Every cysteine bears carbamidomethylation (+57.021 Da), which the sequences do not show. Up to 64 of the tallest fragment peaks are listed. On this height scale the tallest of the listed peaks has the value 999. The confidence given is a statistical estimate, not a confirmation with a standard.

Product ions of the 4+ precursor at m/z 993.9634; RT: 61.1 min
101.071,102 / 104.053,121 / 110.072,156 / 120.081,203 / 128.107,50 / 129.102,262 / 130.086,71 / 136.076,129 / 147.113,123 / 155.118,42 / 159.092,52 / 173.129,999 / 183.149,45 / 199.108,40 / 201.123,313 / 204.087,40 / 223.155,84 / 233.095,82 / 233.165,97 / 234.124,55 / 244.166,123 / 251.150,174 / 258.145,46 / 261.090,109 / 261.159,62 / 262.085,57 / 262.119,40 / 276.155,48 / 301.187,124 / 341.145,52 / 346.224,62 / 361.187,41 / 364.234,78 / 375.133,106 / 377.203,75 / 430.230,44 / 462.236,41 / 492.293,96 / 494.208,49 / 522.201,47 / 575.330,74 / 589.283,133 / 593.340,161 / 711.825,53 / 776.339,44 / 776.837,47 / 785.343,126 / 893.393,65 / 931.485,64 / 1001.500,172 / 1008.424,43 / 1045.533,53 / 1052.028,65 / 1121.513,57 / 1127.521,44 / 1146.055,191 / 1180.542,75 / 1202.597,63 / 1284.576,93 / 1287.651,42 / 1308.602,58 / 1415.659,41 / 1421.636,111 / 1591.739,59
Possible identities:
1. HLIQTPSGCGEQNM[Oxidation]IGMTPTVIAVHYLDSTDQWEK [0.99]
Mods: oxidation on M14
Chemical formula: C171H266N46O57S3
Mass error: -6.2 ppm
Organism: Bos taurus
Precursor neutral mass: 3971.824 Da
Fragment annotation: y1 = 147.113 | y2 = 276.155 | y3 = 462.236 | y7 = 893.393 | y8 = 1008.424 | y9 = 1121.513 | y10 = 1284.576 | y11 = 1421.636 | y13 = 1591.739 | y17²⁺ = 1001.500 | y18²⁺ = 1052.028 | y20²⁺ = 1146.055 | y21²⁺ = 1202.597 | y30³⁺ = 1127.521 | b2 = 251.150 | b3 = 364.234 | b4 = 492.293 | b5 = 593.340 | b11 = 1180.542 | b12 = 1308.602 | b13²⁺ = 711.825 | b14²⁺ = 785.343 | y1-H2O = 129.102 | y1-NH3 = 130.086 | y2-H2O = 258.145 | b3-H2O = 346.224 | b5-H2O = 575.330 | b14-H2O²⁺ = 776.339 | b14-NH3²⁺ = 776.837 | a2 = 223.155 | internal TV-CO = 173.129 | internal TP = 199.108 | internal TV = 201.123 | internal MT = 233.095 | internal NM[Oxidation] = 262.085 | immonium Q = 101.071 | immonium M = 104.053 | immonium H = 110.072 | immonium Y = 136.076 | immonium W = 159.092

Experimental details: The enzyme used for digestion was trypsin. The peptides were measured on Q Exactive HF-X.